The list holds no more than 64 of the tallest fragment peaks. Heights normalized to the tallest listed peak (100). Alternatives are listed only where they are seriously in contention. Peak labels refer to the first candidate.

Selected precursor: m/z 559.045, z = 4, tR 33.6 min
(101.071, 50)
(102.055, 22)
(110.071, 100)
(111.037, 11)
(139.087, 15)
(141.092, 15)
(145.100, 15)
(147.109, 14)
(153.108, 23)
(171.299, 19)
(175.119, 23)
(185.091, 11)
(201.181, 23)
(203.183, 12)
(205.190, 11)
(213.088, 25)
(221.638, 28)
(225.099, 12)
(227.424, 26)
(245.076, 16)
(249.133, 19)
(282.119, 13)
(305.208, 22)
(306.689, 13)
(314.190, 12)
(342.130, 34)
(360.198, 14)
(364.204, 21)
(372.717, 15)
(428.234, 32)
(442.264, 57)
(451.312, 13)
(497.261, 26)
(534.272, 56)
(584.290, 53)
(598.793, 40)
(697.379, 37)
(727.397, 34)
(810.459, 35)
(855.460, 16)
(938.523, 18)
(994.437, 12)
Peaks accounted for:
- 175.119: y(1) +R
- 360.198: y(3) +GQ
- 497.261: y(4) +H
- 249.133: y(4)^2+
- 584.290: y(5) +S
- 697.379: y(6) +L
- 810.459: y(7) +L
- 938.523: y(8) +Q
- 442.264: b(1) +(+304.21)-H
- 221.638: b(1)^2+
- 306.689: b(3)^2+ +LG
- 727.397: b(4) +D
- 364.204: b(4)^2+
- 855.460: b(5) +Q
- 428.234: b(5)^2+
- 534.272: b(7)^2+ +PD
- 598.793: b(8)^2+ +E
- 185.091: int. PD-28
- 213.088: int. PD
- 225.099: int. SH
- 245.076: int. DE
- 282.119: int. SHG
- 342.130: int. PDE
- 101.071: imm Q
- 102.055: imm E
- 110.071: imm H
Putative peptide: (+304.21)-HLGDQPDEVQLLSHGQR
Confidence: 99%
Mods: an iTRAQ 8-plex tag on the N-terminus | Calculated monoisotopic mass: 2232.1554 Da | Order not fixed by the main ion series: L2-G3, P6-D7, G15-Q16

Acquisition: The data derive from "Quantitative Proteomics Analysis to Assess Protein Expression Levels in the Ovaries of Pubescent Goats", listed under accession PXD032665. Sample organism: Capra hircus. Conditions of this sample: strain: Anhui white goat; material: ovary; itraq mix: prepubertal and pubertal ovaries. The protease used was trypsin. The instrument used was Q Exactive HF.